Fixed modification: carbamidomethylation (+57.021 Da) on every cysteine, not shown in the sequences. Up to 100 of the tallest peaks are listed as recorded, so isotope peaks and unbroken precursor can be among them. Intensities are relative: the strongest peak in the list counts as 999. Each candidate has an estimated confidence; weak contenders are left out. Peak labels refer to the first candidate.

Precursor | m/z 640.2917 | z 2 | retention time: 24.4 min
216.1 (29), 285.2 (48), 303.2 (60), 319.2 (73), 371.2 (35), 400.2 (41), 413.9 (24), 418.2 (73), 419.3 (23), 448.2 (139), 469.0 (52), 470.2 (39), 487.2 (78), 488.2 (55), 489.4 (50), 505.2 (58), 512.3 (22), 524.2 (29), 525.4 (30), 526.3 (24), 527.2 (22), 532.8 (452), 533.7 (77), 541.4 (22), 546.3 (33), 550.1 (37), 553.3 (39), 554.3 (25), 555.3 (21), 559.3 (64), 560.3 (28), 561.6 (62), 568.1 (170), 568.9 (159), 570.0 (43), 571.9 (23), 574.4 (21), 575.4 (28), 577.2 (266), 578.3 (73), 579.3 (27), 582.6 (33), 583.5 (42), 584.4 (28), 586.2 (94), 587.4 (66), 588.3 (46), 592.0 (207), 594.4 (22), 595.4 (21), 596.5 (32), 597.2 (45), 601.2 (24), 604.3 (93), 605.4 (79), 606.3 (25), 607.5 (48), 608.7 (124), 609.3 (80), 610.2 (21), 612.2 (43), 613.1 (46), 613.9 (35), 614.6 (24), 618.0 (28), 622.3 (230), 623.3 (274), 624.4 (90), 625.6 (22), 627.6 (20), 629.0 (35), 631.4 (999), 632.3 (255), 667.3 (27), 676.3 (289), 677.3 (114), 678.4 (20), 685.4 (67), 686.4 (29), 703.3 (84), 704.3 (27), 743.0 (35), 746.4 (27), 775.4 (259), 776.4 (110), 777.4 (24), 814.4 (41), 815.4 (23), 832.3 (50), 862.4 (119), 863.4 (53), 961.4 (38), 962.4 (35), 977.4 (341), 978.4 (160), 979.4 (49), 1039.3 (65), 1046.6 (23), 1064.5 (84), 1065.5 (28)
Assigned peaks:
- 216.1: b3
- 285.2: b4-18
- 303.2: b4
- 319.2: y3
- 400.2: b5-18
- 418.2: b5
- 419.3: b5+i
- 448.2: y4
- 487.2: b6-18
- 505.2: b6
- 532.8: y10(2+)
- 577.2: y5
- 578.3: y5+i
- 586.2: b7-18
- 604.3: b7
- 631.4: precursor-18(2+)
- 676.3: y6
- 677.3: y6+i
- 685.4: b8-18
- 686.4: b8-18+i
- 703.3: b8
- 704.3: b8+i
- 775.4: y7
- 776.4: y7+i
- 814.4: b9-18
- 832.3: b9
- 862.4: y8
- 863.4: y8+i
- 961.4: b10
- 977.4: y9
- 978.4: y9+i
- 1046.6: y10-18
- 1064.5: y10
- 1065.5: y10+i
Proposed peptide: SGASN(+0.98)SVVEEGSR
Chance of being right: 0.99
Also possible: none in contention
Cleavages seen: 8 of 12; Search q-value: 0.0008; Order not fixed by the main ion series: S1-A3, G11-R13

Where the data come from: The biological source of the sample is Magallana gigas. The sample: material: gill mitochondria; extract: phosphoprotein-enriched mitochondrial proteins. The digest was prepared with trypsin. Fragmentation by CID. Fragments were measured at unit resolution, so match them within 0.5 m/z.